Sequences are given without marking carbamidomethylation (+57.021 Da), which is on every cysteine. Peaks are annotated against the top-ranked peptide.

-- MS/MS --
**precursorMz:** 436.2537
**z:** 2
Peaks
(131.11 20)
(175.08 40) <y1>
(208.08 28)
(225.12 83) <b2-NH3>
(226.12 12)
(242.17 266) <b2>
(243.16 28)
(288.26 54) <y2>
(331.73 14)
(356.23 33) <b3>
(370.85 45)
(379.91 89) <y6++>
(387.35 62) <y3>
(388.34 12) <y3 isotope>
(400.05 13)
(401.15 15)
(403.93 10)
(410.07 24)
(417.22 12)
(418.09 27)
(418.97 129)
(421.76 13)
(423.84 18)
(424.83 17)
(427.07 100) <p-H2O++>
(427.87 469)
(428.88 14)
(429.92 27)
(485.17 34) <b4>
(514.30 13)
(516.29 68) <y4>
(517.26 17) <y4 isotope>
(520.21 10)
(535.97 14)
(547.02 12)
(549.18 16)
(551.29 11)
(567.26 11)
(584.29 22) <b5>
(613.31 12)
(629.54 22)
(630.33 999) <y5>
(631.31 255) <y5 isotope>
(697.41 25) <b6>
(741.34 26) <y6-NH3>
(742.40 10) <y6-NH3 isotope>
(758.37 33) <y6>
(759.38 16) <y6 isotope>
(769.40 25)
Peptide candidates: {"LQNEVLR": "firm, 99%"}
Modifications: none
Elemental formula: C37H66N12O12
Calculated mass: 870.4923 Da
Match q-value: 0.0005
Observed mass: 870.493 Da
Residues whose order the peaks leave open: none

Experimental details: Species sampled: Magallana gigas. The enzyme used for digestion was trypsin. Fragment m/z values are accurate only to about 0.5.